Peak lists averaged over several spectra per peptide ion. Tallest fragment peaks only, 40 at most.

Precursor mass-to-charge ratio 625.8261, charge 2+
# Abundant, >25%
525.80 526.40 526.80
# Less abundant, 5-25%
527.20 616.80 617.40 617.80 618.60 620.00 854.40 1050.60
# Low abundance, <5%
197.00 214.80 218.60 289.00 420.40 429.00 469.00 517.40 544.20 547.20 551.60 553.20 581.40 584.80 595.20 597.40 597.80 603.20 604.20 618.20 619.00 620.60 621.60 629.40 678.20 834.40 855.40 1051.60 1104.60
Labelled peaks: 289.00 y3; 420.40 y4; 854.40 y8; 1050.60 y10; 525.80 y10²⁺; 544.20 b5; 1104.60 b11; 616.80 p-H2O²⁺; 855.40 y8 M+1; 1051.60 y10 M+1
Putative IDs:
- VTPVFDTAMAAK (secure, 99%)
Elemental formula: C56H91N13O17S
Matched intensity: 47%
Bond coverage: 6 of 11
Stretches of unproven order: V1-T2, P3-V4, D6-A8

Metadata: The origin of the sample is Danio rerio. For these spectra the fragmentation method was CID. The fragment scans are low resolution (about ±0.5 m/z).